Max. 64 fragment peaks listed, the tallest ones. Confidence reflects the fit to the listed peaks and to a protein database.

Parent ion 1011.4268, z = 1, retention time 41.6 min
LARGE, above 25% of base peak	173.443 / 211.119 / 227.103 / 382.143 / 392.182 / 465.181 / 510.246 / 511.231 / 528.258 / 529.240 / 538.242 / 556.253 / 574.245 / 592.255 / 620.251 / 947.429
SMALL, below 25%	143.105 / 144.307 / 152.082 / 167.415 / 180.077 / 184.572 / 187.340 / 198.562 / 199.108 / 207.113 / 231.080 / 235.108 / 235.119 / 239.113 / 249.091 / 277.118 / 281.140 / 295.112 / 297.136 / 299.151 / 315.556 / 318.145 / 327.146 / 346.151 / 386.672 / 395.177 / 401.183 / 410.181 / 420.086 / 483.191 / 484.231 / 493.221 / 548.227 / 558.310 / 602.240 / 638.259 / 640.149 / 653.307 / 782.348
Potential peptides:
1. SFM(ox)THPEF, probability 0.98
Backbone bonds with an ion: 4 of 7; From protein: Plasma membrane calcium-transporting ATPase 4 (ATP2B4, P23634); Observed mass: 1010.420 Da; Residues whose order the peaks leave open: S1-F2, P6-F8
Fragment matches: 592.255 a5 | 947.429 prec-CH4SO | 392.182 y3 | 556.253 b5-CH4SO | 511.231 y4-H2O | 620.251 b5 | 465.181 b4-H2O | 382.143 b3 | 529.240 y4 | 483.191 b4 | 602.240 b5-H2O | 782.348 b7-CH4SO | 235.108 b2 | 318.145 b3-CH4SO | 207.113 a2 | 277.118 y2-H2O | 653.307 b6-CH4SO

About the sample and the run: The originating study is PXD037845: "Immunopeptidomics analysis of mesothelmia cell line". The sample was taken from Homo sapiens. No protease digestion was performed before the peptides were measured. Instrument = Orbitrap Fusion.